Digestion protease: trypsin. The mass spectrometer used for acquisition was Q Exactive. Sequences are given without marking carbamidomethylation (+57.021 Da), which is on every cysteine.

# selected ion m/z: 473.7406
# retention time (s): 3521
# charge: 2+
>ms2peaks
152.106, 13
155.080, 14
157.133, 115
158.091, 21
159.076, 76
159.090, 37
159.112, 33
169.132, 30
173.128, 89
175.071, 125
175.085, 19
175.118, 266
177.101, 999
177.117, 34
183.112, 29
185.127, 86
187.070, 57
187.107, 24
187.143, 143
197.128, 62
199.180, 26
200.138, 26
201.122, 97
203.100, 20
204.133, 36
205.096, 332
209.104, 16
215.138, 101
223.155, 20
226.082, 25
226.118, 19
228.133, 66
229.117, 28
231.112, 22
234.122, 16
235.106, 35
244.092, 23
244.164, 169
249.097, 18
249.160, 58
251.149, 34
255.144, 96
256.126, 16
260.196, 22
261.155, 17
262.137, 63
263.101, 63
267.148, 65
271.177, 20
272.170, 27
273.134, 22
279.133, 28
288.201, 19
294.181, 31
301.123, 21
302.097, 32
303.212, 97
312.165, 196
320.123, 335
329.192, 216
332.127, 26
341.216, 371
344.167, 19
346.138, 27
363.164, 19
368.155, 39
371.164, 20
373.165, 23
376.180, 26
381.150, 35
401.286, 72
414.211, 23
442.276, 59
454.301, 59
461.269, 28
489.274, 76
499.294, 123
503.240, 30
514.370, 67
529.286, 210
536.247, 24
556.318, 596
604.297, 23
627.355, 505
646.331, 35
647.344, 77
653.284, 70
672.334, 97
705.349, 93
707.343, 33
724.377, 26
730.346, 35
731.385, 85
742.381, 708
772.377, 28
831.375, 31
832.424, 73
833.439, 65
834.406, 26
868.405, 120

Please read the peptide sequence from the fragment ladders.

Neutral mass 945.467 Da (precursor m/z 473.7406, 2+).

The y series is read from the C-terminus and starts from water plus a proton (19.018):
y1 175.118: +156.100 = R
y2 272.170: +97.052 = P
y3 329.192: +57.022 = G
y4 442.276: +113.084 = L/I
y5 499.294: +57.018 = G
y6 556.318: +57.024 = G
y7 627.355: +71.037 = A
y8 742.381: +115.026 = D
MH+ exceeds the last y ion by 204.09, corresponding to a gap (could be F + G, in either order)

In the b series, reading runs from the N-terminus and begins at a proton (1.007):
b2 205.096: +204.089 = a gap (could be F + G, in either order)
b3 320.123: +115.027 = D

These singly charged ions give only part of the sequence: <204.089>DAGGLGPR. L stands for leucine or isoleucine, which have the same mass.

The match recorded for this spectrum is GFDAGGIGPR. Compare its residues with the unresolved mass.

204.089: GF, 204.090 by calculation
Peptide mass: 945.467 Da (calculated).

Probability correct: 0.99
Peak annotations: 155.08: internal GP, 158.09: y1-NH3+, 159.08: internal DA-CO, 175.12: y1+, 177.10: a2+, 187.07: internal DA, 205.10: b2+, 228.13: internal GGI, 235.11: internal FD-CO, 244.09: internal DAG, 255.14: y2-NH3+, 263.10: internal FD, 272.17: y2+, 312.17: y3-NH3+, 320.12: b3+, 329.19: y3+, 442.28: y4+, 499.29: y5+, 556.32: y6+, 627.36: y7+, 724.38: y8-H2O+, 742.38: y8+